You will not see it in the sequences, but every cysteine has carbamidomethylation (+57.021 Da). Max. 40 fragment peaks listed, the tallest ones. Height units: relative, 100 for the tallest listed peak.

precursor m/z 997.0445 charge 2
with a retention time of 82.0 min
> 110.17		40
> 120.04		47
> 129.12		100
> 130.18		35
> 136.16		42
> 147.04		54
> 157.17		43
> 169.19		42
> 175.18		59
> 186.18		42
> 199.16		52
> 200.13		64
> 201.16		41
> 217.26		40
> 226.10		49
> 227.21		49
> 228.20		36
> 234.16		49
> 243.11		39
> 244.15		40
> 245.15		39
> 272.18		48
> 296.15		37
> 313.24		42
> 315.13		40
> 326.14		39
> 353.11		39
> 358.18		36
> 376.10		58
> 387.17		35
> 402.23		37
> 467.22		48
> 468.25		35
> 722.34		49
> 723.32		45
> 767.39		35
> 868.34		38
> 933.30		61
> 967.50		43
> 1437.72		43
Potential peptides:
#1 QAIGDAPFLLVTSASHLPR (99%)
Mass error: -2.4 ppm | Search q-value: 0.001
Peak assignments: {"y1 +R": 175.18, "y2 +P": 272.18, "y7": 767.39, "y8 +T": 868.34, "y9 +V": 967.50, "y13": 1437.72, "y18 2+": 933.30, "b2 +QA": 200.13, "b3 +I": 313.24, "y1-H2O": 157.17, "b3-NH3": 296.15, "b5-H2O": 467.22, "immonium H": 110.17, "immonium F": 120.04}

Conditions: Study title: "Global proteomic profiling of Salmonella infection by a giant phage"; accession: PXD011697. Taxonomy: Salmonella phage SPN3US. Sample conditions: material: cells; medium: M9CA medium with glucose. Digest: trypsin. Data were collected on Orbitrap Fusion Lumos. The fragment scans are low resolution (about ±0.5 m/z).